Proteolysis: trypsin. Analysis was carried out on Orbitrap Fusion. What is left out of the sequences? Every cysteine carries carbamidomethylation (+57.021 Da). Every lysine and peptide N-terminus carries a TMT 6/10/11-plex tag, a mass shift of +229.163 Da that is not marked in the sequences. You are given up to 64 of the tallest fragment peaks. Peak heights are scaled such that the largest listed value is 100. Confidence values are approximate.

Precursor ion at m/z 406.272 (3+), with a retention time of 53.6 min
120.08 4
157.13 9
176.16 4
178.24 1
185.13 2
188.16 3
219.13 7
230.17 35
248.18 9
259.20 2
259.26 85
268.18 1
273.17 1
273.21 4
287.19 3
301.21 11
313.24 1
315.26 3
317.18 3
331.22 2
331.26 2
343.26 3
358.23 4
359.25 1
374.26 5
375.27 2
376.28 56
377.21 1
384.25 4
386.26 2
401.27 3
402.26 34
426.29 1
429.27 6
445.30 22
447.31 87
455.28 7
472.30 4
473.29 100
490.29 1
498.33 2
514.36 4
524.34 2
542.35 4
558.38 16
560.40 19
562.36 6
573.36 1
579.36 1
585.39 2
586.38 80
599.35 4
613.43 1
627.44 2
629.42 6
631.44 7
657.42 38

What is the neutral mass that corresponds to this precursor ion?
From (m/z − 1.00728) × 3 we get 1215.794 Da.

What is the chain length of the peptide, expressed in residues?
8 amino acid residues.

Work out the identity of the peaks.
{"y(1) +K": 376.28, "y(2) +A": 447.31, "y(3) +L": 560.40, "y(4) +A": 631.44, "b(1) +A": 301.21, "b(2) +T": 402.26, "b(3) +A": 473.29, "b(4) +L": 586.38, "b(5) +A": 657.42, "y(1)-NH3": 359.25, "y(4)-H2O": 613.43, "b(2)-H2O": 384.25, "b(3)-H2O": 455.28, "a(1)": 273.21, "a(2)": 374.26, "a(3)": 445.30, "a(4)": 558.38, "a(5)": 629.42, "int(AL-CO)": 157.13, "int(AL)": 185.13, "intact tag": 230.17}

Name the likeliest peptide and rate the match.
* ATALALAK (prob. 99%)

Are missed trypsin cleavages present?
None present.

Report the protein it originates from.
Uncharacterized oxidoreductase YoxD (yoxD, P14802), residues 21 to 28.